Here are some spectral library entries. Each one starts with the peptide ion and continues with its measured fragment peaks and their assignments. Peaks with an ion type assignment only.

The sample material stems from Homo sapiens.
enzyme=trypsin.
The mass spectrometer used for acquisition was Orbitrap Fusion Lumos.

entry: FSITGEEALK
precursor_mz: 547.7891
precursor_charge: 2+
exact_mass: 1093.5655
mz        Rel. Int. Ion
=============================
120.080   73        Imm-F
129.102   15        y1-H2O
130.086   5         y1-NH3
147.112   14        y1
173.128   10        int SI-CO
187.143   5         int IT-CO
201.086   7         int EA
201.123   6         int SI
207.112   36        a2
215.138   10        int IT
217.096   5         b2-H2O
235.107   24        b2
260.197   5         y2
330.180   10        b3-H2O
331.234   7         y3
460.276   6         y4
646.340   46        y6
747.387   100       y7
860.471   47        y8
929.485   5         y9-H2O
947.501   39        y9
//
Confidence in the match: very high

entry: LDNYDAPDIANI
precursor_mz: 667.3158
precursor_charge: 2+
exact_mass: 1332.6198
mz        Rel. Int. Ion
=============================
132.102   33        y1
136.075   70        Imm-Y
201.122   33        a2
229.118   73        b2
246.144   47        y2
317.183   38        y3
326.173   43        int PDI
675.267   62        b6-NH3
692.289   100       b6
904.363   45        b8
//
Confidence in the match: very high

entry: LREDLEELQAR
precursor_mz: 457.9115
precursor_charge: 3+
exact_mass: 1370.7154
mz        Rel. Int. Ion
=============================
175.119   35        y1
246.156   25        y2
357.189   20        y3-NH3
358.161   14        int EDL
374.215   65        y3
487.299   64        y4
514.263   100       b4
616.341   62        y5
627.346   61        b5
727.369   14        y6-H2O
728.389   14        a6
745.387   18        y6
756.388   49        b6
857.435   14        a7
885.430   44        b7
//
Confidence in the match: very high